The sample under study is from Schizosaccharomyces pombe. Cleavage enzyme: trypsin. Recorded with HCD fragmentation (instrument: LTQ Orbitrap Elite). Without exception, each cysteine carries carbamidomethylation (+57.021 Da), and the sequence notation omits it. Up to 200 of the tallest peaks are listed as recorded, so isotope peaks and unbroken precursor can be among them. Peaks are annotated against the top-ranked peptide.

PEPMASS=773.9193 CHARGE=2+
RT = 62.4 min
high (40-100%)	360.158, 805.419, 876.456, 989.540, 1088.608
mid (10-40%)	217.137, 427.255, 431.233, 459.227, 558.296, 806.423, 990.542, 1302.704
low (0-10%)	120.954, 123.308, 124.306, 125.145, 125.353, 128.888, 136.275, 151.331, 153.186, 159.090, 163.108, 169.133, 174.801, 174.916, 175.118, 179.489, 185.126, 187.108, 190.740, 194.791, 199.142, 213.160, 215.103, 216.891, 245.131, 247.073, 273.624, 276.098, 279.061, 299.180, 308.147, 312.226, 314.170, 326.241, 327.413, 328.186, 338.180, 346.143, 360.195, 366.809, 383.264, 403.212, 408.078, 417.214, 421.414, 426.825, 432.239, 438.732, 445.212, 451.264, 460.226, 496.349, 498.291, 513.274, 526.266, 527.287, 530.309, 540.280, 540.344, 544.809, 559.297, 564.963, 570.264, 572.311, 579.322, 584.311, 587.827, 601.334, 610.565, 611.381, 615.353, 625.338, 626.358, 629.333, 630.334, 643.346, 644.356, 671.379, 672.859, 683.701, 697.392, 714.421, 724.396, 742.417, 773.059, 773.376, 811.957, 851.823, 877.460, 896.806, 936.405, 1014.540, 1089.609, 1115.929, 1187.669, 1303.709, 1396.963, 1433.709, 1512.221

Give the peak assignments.
175.118,y1+
185.126,LA internal
187.108,DV-CO internal
199.142,VV internal
213.160,VL internal
215.103,DV internal
217.137,a2+
245.131,b2+
247.073,MD internal
312.226,VVL internal
314.170,DVV internal
338.180,y2+
346.143,MDV internal
360.158,b3+
383.264,VVLA internal
403.212,y6++
427.255,DVVL internal
431.233,a4+
432.239,a4+ iso1
438.732,y7++
445.212,MDVV internal
451.264,y3+
459.227,b4+
460.226,b4+ iso1
540.280,b5-H2O+
544.809,y9++
558.296,b5+
559.297,b5+ iso1
579.322,y4+
643.346,y11-NH3++
671.379,b6+
714.421,a7+
742.417,b7+
805.419,y6+
806.423,y6+ iso1
876.456,y7+
877.460,y7+ iso1
989.540,y8+
990.542,y8+ iso1
1088.608,y9+
1089.609,y9+ iso1
1187.669,y10+
1302.704,y11+
1303.709,y11+ iso1

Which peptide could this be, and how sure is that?
LMDVVLAPEQIYR - 99%

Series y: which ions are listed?
y1, y2, y3, y4, y6, y7, y8, y9, y10 and y11.

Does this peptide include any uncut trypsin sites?
Zero missed sites.

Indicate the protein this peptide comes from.
Pre-mRNA-splicing factor cwf10 (cwf10, O94316), residues 805 to 817.

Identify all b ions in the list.
b2, b3, b4, b5, b6 and b7.